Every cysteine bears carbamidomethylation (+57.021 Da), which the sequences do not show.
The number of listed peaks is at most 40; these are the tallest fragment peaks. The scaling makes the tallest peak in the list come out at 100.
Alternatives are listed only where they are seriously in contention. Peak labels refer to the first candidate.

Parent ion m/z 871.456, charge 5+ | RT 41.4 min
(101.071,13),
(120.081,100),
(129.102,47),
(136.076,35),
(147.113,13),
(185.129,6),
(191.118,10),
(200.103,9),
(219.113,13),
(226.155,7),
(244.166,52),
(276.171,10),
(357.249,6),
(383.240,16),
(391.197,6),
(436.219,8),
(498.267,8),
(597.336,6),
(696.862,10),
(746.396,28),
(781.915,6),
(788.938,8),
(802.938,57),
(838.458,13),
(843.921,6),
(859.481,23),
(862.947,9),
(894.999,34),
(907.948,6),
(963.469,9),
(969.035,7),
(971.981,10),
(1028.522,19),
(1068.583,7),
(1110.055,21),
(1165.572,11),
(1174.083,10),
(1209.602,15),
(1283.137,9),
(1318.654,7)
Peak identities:
| m/z | ion |
|---|---|
| 843.921 | y14^2 |
| 907.948 | y15^2 |
| 971.981 | y16^2 |
| 1028.522 | y17^2 |
| 1110.055 | y18^2 |
| 1174.083 | y19^2 |
| 1209.602 | y20^2 |
| 1283.137 | y21^2 |
| 1318.654 | y22^2 |
| 276.171 | b2 |
| 391.197 | b3 |
| 696.862 | b12^2 |
| 746.396 | b13^2 |
| 802.938 | b14^2 |
| 859.481 | b15^2 |
| 894.999 | b16^2 |
| 963.469 | y16-17^2 |
| 1165.572 | y19-17^2 |
| 185.129 | internal-AL |
| 191.118 | internal-AF-28 |
| 200.103 | internal-AQ |
| 219.113 | internal-AF |
| 101.071 | immonium Q |
| 120.081 | immonium F |
| 136.076 | immonium Y |
Leading candidate: FKDLGEENFKALVLIAFAQYLQQCPFEDHVKLVNEVT 90%
Modifications: only the fixed ones; Chemical formula: C201H306N48O58S; Intensity explained: 69%; Bond coverage: 14 of 36; Taxon: Homo sapiens; Observed mass: 4352.244 Da

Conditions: Taxon: Homo sapiens. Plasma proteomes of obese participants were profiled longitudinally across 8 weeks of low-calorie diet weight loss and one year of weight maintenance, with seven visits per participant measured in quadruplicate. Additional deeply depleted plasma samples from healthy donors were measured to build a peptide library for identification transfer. Recorded for this sample: material: blood plasma; clinical group: obesity; extract: undepleted plasma digest. Fragmentation mode: HCD.